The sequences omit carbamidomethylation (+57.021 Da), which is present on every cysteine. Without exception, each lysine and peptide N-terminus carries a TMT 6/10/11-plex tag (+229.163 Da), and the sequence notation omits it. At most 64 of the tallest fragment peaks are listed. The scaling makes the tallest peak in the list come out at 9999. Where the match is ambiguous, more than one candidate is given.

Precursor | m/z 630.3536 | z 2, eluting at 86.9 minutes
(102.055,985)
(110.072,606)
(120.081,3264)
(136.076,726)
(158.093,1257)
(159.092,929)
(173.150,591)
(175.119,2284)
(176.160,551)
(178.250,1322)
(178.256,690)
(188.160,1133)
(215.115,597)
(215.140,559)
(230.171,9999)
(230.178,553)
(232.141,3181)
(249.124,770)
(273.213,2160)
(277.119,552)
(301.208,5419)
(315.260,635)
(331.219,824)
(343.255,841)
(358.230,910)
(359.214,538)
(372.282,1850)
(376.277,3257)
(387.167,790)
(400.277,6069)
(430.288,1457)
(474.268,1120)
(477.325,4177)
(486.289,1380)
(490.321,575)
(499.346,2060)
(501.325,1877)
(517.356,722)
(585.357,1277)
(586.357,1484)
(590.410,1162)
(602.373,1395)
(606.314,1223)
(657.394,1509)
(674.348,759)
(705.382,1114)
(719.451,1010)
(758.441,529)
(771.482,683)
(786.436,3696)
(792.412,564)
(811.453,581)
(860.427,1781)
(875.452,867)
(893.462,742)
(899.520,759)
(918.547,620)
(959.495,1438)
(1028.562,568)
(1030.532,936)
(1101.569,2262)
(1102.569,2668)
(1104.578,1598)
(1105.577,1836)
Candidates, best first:
* AVWAEIEGR: secure, 99%
Formula: C54[13C]4H91N14[15N]O16
Monoisotopic mass: 1258.6873 Da
Precursor mass error: +4.3 ppm
Matched intensity: 49%
Bonds covered: 8 of 8
Taxon: Desulfitobacterium hafniense
Precursor neutral mass: 1258.693 Da
Order taken from the database: none
Matched peaks: whole tag (230.171), b2 (400.277), b1 (301.208), b5 (786.436), y2 (232.141), y1 (175.119), a1 (273.213), a2 (372.282), y7 (860.427), b4 (657.394), b3 (586.357), y8 (959.495), y1-NH3 (158.093), y4 (474.268), imm(E) (102.055), imm(W) (159.092), WAE internal (387.167), y6 (674.348), b6 (899.520), y2-NH3 (215.115), b7 (1028.562), a5 (758.441)

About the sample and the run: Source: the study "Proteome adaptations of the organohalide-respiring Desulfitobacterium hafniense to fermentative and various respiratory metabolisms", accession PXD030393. The sample was sourced from Desulfitobacterium hafniense DCB-2. Recorded for this sample: strain: DCB-2; material: cells; extract: OFF-Gel peptide fraction; fraction: 02. The digestion used trypsin. Data were collected with HCD fragmentation on Orbitrap Fusion Lumos.